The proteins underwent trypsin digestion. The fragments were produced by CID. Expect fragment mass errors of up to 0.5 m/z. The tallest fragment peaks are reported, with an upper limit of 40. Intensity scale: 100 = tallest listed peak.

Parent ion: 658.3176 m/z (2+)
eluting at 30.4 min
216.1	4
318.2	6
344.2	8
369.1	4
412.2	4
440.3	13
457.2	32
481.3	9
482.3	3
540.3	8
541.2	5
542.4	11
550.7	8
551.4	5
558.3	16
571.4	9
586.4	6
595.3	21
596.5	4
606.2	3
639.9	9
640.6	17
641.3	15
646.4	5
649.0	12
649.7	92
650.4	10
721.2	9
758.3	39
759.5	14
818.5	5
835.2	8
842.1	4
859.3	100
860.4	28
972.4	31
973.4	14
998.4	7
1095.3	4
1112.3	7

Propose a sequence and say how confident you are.
SGAQITYNYNGK - 99%

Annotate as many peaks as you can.
859.3 y7+, 758.3 y6+, 457.2 b5+, 972.4 y8+, 860.4 y7+ isotope, 595.3 y5+, 558.3 b6+, 759.5 y6+ isotope, 973.4 y8+ isotope, 440.3 b5-NH3+, 481.3 y4+, 721.2 b7+, 550.7 y9++, 540.3 b6-H2O+, 835.2 b8+, 344.2 b4+, 998.4 b9+, 1112.3 b10+, 586.4 y10++, 318.2 y3+, 818.5 b8-NH3+, 1095.3 b10-NH3+, 216.1 b3+, 596.5 y5+ isotope, 482.3 y4+ isotope

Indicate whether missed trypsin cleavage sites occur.
No missed cleavages.

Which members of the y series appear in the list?
y3, y4, y5, y6, y7, y8, y9 and y10.

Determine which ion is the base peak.
The m/z 859.3 peak is y7+, meaning the last 7 residues (TYNYNGK), charge 1+.

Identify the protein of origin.
DUF5722 domain-containing protein (SAMN02745229_02069, A0A1M5Z8L1, Butyrivibrio fibrisolvens), residues 190 to 201.